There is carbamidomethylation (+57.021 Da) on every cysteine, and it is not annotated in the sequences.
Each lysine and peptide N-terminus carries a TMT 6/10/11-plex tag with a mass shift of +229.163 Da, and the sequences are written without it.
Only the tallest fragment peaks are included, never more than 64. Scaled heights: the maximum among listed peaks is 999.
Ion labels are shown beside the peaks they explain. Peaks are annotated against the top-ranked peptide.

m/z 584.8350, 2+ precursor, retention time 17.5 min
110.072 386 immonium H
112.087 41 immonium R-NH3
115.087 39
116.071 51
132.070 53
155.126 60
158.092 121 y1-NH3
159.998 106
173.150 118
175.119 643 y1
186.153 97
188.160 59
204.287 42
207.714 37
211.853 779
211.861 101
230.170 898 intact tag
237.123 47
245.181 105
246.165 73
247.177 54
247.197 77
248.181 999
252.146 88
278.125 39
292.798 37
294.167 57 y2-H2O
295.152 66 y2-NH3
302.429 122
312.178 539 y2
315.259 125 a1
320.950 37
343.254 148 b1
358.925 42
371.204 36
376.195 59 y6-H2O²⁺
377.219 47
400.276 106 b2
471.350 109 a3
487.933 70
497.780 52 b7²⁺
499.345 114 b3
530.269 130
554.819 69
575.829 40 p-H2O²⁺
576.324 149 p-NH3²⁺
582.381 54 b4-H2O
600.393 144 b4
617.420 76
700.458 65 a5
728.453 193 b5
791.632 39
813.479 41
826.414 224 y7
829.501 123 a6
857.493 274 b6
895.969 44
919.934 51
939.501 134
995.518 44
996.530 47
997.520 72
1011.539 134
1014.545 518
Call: LGVTQEHR (prob. 0.99)
PTMs: only the fixed ones | Molecular formula: C47[13C]4H86N15[15N]O15 | Calculated monoisotopic mass: 1167.6563 Da | Intensity explained: 50% | Organism: Synechococcus elongatus | Order not fixed by the main ion series: none

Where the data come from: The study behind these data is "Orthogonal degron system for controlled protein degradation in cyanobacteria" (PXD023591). The sample analysed here came from Synechococcus elongatus PCC 7942 = FACHB-805. Sample details: strain: PCC 7942; method: TMT labelling, nanoLC-MS/MS Q Exactive HF-X, HCD DDA; mixed conditions: uninduced, 2 h induced, 4 h induced degron system (3 replicates each). Proteins were digested with trypsin.